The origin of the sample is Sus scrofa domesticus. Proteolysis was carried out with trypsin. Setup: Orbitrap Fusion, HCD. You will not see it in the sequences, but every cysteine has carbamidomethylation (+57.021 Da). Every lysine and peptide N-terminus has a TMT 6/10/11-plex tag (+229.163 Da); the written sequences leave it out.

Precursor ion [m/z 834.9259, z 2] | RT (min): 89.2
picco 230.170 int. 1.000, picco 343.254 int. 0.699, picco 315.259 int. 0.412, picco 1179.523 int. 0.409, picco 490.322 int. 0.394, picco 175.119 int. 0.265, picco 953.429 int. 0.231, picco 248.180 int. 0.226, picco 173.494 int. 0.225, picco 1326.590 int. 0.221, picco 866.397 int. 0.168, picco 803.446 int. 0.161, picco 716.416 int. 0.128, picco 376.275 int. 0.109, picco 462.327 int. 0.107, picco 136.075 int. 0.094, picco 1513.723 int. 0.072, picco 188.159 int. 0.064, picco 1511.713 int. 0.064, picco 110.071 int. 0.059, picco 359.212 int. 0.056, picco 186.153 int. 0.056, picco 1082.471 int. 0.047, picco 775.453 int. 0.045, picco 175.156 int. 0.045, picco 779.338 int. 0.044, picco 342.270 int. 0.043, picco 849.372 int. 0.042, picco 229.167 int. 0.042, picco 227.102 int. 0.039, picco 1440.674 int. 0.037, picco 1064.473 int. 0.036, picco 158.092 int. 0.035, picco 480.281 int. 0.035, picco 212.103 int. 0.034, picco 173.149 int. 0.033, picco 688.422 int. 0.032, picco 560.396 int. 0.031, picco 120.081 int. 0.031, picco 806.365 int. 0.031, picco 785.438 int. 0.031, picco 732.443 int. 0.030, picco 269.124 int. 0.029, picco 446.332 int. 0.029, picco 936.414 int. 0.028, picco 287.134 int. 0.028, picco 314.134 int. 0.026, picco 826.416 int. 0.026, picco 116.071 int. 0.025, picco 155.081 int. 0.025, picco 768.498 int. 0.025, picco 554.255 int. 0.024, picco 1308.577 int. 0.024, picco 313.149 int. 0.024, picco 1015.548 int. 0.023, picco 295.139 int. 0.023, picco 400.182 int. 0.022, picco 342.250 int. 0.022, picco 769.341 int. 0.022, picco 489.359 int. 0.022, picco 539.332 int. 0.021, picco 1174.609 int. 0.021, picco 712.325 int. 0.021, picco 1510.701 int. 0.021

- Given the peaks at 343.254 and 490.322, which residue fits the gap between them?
  The step is 147.068; phenylalanine (F) has residue mass 147.068 and matches it.

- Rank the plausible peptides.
  - IFPESPGGTSYER 0.99

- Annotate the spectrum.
  120.08 F immonium, 136.08 Y immonium, 155.08 internal-PG, 158.09 y1-NH3, 175.12 y1, 212.10 internal-PGG, 227.10 internal-PE, 230.17 cleaved tag, 287.13 y2-NH3, 313.15 internal-PGGT, 314.13 internal-PES, 315.26 a1, 343.25 b1, 400.18 internal-PGGTS, 462.33 a2, 490.32 b2, 554.26 y4, 688.42 a4, 712.33 y6, 716.42 b4, 769.34 y7, 775.45 a5, 785.44 b5-H2O, 803.45 b5, 826.42 precursor-NH3 2+, 849.37 y8-NH3, 866.40 y8, 953.43 y9, 1082.47 y10, 1179.52 y11, 1308.58 y12-H2O, 1326.59 y12

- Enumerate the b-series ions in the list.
  b1, b2, b4 and b5.

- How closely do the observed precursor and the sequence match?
  Theoretical m/z = 834.9252, thus error = +0.9 ppm.

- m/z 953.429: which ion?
  m/z 953.429 = y9; the last 9 residues (SPGGTSYER), charge 1+.

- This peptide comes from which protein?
  NADH dehydrogenase [ubiquinone] 1 beta subcomplex subunit 9 (A0A8D1V2C8), residues 123 to 135; it is shared, with other genes numbering 7.